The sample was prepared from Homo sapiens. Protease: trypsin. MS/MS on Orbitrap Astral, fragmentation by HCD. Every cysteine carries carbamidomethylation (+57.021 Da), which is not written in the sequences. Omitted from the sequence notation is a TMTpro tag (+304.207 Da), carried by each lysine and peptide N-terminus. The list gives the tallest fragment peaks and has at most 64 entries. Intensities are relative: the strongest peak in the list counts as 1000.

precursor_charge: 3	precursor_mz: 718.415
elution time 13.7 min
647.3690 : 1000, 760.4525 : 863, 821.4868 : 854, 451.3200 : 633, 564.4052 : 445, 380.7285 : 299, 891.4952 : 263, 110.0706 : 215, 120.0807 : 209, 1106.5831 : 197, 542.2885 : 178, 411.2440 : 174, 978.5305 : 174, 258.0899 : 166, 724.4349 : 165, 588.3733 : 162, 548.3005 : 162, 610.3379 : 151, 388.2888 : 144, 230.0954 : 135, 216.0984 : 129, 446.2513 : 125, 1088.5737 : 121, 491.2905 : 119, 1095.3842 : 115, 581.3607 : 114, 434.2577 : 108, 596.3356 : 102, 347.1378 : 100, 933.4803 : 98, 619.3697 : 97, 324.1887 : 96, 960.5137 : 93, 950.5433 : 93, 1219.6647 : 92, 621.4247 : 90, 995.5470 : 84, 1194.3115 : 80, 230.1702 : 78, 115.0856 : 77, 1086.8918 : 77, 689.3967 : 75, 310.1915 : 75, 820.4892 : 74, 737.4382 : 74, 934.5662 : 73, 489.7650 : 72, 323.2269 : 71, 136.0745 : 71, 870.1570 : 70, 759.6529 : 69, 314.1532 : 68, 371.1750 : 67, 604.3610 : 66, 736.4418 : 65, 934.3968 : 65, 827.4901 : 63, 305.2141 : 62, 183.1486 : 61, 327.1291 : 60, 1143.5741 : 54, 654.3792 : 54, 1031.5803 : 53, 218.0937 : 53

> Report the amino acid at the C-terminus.
Lysine [K].

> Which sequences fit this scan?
{"ENVIMSQILPCIK": "almost certain, 99%"}

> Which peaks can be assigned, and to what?
int. SQ 216.0984
int. PC-CO 230.0954
int. PC 258.0899
tag ion 305.2141
int. MSQ 347.1378
int. LPC 371.1750
y4++ 411.2440
b1 434.2577
y1 451.3200
b2 548.3005
y2 564.4052
a3 619.3697
b3 647.3690
y3 724.4349
b4 760.4525
y4 821.4868
b5 891.4952
y5 934.5662
b6-H2O 960.5137
b6 978.5305
b7-H2O 1088.5737
b7 1106.5831
b8 1219.6647

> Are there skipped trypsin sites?
Missed cleavages: none.

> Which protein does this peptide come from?
Serine/threonine-protein phosphatase 2A 65 kDa regulatory subunit A alpha isoform (PPP2R1A, P30153), residues 319 to 331.

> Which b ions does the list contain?
b1, b2, b3, b4, b5, b6, b7 and b8.

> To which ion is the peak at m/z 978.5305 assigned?
That's b6 at m/z 978.5305, in other words the first 6 residues (ENVIMS), charge 1+.